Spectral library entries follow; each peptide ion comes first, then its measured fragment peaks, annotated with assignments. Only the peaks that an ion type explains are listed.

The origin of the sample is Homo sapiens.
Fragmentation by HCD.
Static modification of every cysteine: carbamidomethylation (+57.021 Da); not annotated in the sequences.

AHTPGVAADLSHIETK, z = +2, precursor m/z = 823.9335
1. 110.072, 162 H immonium
2. 129.103, 99 y1-H2O
3. 147.114, 92 y1
4. 173.130, 72 LS-CO internal
5. 181.109, 87 a2
6. 201.124, 75 LS internal
7. 209.104, 962 b2
8. 239.115, 125 HT internal
9. 248.162, 68 y2
10. 292.142, 139 b3-H2O
11. 310.152, 896 b3
12. 359.195, 48 y3-H2O
13. 377.205, 27 y3
14. 627.348, 67 y5
15. 669.359, 96 y13(2+)
16. 710.881, 27 y14-H2O(2+)
17. 714.382, 61 y6
18. 719.884, 120 y14(2+)
19. 814.927, 347 parent-H2O(2+)
20. 827.465, 88 y7
21. 942.496, 44 y8
22. 1013.533, 63 y9
23. 1084.566, 135 y10
24. 1240.659, 67 y12
25. 1319.697, 58 y13-H2O
26. 1337.713, 999 y13
27. 1420.743, 61 y14-H2O
28. 1438.764, 126 y14
P(correct): 99%